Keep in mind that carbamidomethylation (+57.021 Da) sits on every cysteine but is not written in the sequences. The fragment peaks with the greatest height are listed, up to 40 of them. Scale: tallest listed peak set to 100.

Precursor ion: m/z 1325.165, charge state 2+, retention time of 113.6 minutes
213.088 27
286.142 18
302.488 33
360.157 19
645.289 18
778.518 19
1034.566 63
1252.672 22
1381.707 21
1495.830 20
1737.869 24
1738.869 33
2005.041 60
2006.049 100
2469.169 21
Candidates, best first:
  FPDPTSPAVNEIEAFGPVSSIVGYR | 90%
Modified residues: none
Chemical formula: C121H181N29O38
Bonds covered: 6 of 24
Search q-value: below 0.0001
Neutral mass: 2648.315 Da
Interpreted peaks: 213.09 is PD internal; 286.14 is PTS internal; 360.16 is b3+; 645.29 is b6+; 1034.57 is y10+; 1252.67 is y12+; 1381.71 is y13+; 1737.87 is y16+; 1738.87 is y16+ M+1; 2005.04 is y19+; 2006.05 is y19+ M+1

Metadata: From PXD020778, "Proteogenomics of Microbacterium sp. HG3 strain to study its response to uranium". The sample is from Microbacterium sp. Conditions of this sample: strain: HG3. For digestion, trypsin was used. The experiment used Q Exactive HF as its mass spectrometer.